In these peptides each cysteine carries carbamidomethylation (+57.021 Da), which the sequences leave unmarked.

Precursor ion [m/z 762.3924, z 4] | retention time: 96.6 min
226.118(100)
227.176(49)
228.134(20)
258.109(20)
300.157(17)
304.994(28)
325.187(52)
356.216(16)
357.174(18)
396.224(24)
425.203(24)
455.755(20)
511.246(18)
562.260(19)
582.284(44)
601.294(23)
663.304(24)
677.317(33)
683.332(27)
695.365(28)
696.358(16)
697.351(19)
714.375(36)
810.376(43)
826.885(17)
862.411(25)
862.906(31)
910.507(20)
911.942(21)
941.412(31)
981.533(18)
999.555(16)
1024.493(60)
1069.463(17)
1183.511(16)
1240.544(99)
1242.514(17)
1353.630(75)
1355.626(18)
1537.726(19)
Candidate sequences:
* LLEMNLLTAPQVADAILGNQMFTHYDK - high
Mods: none
Formula: C136H216N34O41S2
Theoretical neutral mass: 3045.5304 Da
Share of listed intensity explained: 90%
Backbone bonds with an ion: 18 of 26
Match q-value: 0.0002
Observed mass: 3045.540 Da
Stretches of unproven order: M4-N5, L7-A9, P10-Q11, A15-I16, Y25-K27
Marked peaks: y_3+ = 425.20 | y_4+ = 562.26 | y_5+ = 663.30 | y_6+ = 810.38 | y_7+ = 941.41 | y_8+ = 1069.46 | y_9+ = 1183.51 | y_10+ = 1240.54 | y_11+ = 1353.63 | y_11++ = 677.32 | y_13+ = 1537.73 | y_14++ = 826.89 | y_15++ = 862.41 | y_16++ = 911.94 | y_18++ = 1024.49 | y_18+++ = 683.33 | b_2+ = 227.18 | b_3+ = 356.22 | b_5+ = 601.29 | b_6+ = 714.38 | b_9+ = 999.56 | b_6-NH3+ = 697.35 | b_8-H2O+ = 910.51 | b_9-H2O+ = 981.53 | int PQ = 226.12 | int NL = 228.13 | int ADA = 258.11 | int DAI = 300.16 | int PQV = 325.19 | int VADA = 357.17 | int APQV = 396.22 | int PQVAD = 511.25 | int PQVADA = 582.28 | y_15++ iso1 = 862.91

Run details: The enzyme used for digestion was trypsin. Instrument = Q Exactive HF-X; fragmentation = HCD.